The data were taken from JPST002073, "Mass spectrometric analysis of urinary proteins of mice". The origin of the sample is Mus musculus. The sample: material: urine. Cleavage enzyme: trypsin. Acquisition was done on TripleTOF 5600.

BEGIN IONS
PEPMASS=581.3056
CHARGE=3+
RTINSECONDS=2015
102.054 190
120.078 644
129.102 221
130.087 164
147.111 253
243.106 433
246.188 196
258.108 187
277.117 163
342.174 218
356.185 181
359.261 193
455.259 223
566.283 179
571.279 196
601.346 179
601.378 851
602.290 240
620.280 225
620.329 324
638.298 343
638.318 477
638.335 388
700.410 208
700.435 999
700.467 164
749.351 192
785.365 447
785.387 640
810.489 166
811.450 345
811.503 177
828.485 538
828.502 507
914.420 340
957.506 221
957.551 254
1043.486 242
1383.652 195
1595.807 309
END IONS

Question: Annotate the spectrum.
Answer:
147.111: y1
359.261: y3
601.378: y5
700.435: y6
828.502: y7
957.551: y8
638.318: b6
785.387: b7
914.420: b8
571.279: b10++
1383.652: b12
1595.807: b14
129.102: y1-H2O
130.087: y1-NH3
638.335: y11-NH3++
243.106: internal NQ
258.108: internal EQ
277.117: internal FE
455.259: internal VNQL
102.054: Imm-E

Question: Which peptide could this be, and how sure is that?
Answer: KFSSSTFEQVNQLVK (prob. 99%)

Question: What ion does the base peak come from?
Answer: The peak at m/z 700.435 is assigned to y6, which represents the last 6 residues (VNQLVK), charge 1+.

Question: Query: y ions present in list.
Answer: y1, y3, y5, y6, y7 and y8.

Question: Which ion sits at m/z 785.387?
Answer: m/z 785.387 corresponds to b7, i.e. the first 7 residues (KFSSSTF), charge 1+.